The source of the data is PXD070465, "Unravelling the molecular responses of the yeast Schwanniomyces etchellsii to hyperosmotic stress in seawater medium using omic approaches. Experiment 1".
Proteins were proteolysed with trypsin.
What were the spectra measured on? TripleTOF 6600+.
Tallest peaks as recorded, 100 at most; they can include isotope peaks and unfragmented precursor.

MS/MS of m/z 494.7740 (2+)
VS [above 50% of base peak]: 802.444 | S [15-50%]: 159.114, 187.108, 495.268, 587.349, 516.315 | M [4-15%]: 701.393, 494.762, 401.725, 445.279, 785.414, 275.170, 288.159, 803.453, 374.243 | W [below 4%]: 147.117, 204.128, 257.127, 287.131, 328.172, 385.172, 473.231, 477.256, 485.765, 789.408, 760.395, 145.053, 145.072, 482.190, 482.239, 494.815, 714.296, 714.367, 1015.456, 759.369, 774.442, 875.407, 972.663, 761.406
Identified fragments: y3 (275.170); y4 (374.243); y5 (445.279); y6 (516.315); y7 (587.349); y8 (701.393); y9 (802.444); y9^2 (401.725); b2 (187.108); b3 (288.159); b5 (473.231); b8 (714.367); b9 (785.414); b4-17 (385.172); a2 (159.114); p-18^2 (485.765); internal NAA (257.127); y9 13C (803.453)
Best candidate: SVTNAAAVAGK
Certainty: near certain, 99%
Competing matches: none close
Modified residues: none | Elemental formula: C41H73N13O15 | Mass error: -1.5 ppm | Share of listed intensity explained: 79% | Measured neutral mass: 987.533 Da | Order not shown by the fragments: S1-V2, G10-K11